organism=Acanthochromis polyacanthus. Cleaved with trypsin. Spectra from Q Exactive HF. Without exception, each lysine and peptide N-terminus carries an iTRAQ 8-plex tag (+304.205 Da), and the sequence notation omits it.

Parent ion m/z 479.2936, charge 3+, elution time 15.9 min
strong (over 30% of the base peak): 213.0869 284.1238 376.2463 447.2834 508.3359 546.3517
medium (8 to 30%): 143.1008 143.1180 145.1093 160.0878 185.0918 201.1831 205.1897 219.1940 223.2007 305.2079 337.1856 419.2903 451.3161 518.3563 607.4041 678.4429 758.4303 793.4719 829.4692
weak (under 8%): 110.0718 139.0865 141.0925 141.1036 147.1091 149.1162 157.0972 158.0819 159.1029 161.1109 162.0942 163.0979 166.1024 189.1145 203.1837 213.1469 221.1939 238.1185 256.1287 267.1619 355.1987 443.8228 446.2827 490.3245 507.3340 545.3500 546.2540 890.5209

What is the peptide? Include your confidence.
AAVPDAVGK (confidence 99%)

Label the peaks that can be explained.
157.0972 internal VG; 185.0918 internal PD-CO; 213.0869 internal PD; 284.1238 internal PDA; 376.2463 b1; 419.2903 a2; 447.2834 b2; 451.3161 y1; 490.3245 y2-H2O; 508.3359 y2; 518.3563 a3; 546.3517 b3; 607.4041 y3; 678.4429 y4; 758.4303 b5; 793.4719 y5; 829.4692 b6; 890.5209 y6

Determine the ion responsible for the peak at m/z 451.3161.
The identity of the m/z 451.3161 peak is y1: the last residue (K), charge 1+.